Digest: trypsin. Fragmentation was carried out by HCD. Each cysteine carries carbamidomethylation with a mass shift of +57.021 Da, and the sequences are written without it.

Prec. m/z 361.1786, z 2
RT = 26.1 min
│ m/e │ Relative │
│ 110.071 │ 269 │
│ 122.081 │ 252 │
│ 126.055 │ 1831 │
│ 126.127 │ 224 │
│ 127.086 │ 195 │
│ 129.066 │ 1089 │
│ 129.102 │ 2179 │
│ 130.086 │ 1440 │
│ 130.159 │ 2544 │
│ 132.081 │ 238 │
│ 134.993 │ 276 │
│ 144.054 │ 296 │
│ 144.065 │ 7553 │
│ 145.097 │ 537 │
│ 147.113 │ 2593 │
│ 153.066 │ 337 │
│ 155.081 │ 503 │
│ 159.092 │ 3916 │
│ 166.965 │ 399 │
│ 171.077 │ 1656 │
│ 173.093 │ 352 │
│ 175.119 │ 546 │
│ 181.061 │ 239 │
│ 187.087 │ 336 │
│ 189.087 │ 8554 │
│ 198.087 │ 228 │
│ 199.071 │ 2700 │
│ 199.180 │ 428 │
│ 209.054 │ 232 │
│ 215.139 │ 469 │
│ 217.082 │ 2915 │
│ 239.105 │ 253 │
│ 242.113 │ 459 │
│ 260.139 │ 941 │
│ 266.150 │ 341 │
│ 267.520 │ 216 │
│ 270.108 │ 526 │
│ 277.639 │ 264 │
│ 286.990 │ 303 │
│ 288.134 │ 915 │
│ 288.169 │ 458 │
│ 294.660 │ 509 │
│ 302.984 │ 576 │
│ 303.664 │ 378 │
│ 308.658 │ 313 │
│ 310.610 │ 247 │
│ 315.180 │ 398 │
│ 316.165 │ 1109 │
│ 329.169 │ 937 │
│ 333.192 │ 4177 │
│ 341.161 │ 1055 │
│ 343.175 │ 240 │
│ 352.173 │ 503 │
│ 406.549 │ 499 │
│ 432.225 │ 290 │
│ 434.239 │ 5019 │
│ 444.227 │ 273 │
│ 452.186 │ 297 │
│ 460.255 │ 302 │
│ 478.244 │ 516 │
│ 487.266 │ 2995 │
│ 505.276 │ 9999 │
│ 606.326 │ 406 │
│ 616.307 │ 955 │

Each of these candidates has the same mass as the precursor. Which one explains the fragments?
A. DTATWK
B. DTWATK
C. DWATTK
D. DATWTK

Option A.

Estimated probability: 99%
Fragment matches: 129.102 (y1-H2O), 130.086 (y1-NH3), 145.097 (int TA-CO), 147.113 (y1), 155.081 (int TA-H2O), 159.092 (imm(W)), 173.093 (int TA), 189.087 (a2), 199.071 (b2-H2O), 217.082 (b2), 260.139 (int TW-CO), 270.108 (b3-H2O), 288.134 (int TW), 294.660 (y5-H2O++), 303.664 (y5++), 315.180 (y2-H2O), 316.165 (y2-NH3), 333.192 (y2), 352.173 (precursor-H2O++), 434.239 (y3), 487.266 (y4-H2O), 505.276 (y4), 606.326 (y5)